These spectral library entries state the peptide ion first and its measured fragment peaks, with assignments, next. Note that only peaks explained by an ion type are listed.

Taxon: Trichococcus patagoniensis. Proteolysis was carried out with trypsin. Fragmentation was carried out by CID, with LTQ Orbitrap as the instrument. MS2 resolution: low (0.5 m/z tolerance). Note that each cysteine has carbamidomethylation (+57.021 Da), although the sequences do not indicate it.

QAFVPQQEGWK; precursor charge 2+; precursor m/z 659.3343
* m/z 347.12 intensité 9 "b3"
* m/z 436.73 intensité 15 "y7++"
* m/z 445.96 intensité 7 "b4"
* m/z 595.30 intensité 18 "y10++"
* m/z 650.22 intensité 100 "parent-H2O++"
* m/z 872.39 intensité 96 "y7"
* m/z 971.31 intensité 15 "y8"
* m/z 1118.35 intensité 18 "y9"
Estimated confidence: probable, 95%

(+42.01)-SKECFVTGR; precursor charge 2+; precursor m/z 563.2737
* m/z 231.94 intensité 11 "y2"
* m/z 258.18 intensité 18 "b2"
* m/z 333.35 intensité 33 "y3"
* m/z 386.98 intensité 12 "b3"
* m/z 519.18 intensité 8 "a4"
* m/z 553.87 intensité 49 "parent-H2O++"
* m/z 579.24 intensité 11 "y5"
* m/z 739.18 intensité 41 "y6"
* m/z 793.03 intensité 27 "b6"
* m/z 868.25 intensité 100 "y7"
Estimated confidence: probable, 95%

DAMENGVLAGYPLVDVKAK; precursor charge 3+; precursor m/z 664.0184
* m/z 300.04 intensité 4 "b3-H2O"
* m/z 580.89 intensité 11 "y11++"
* m/z 637.16 intensité 36 "y12++"
* m/z 715.50 intensité 10 "y14++"
* m/z 772.30 intensité 54 "y7 or y15++"
* m/z 823.18 intensité 12 "b16++"
* m/z 837.02 intensité 100 "y16++"
* m/z 869.47 intensité 13 "y8"
* m/z 902.32 intensité 82 "y17++"
Estimated confidence: confident, 99%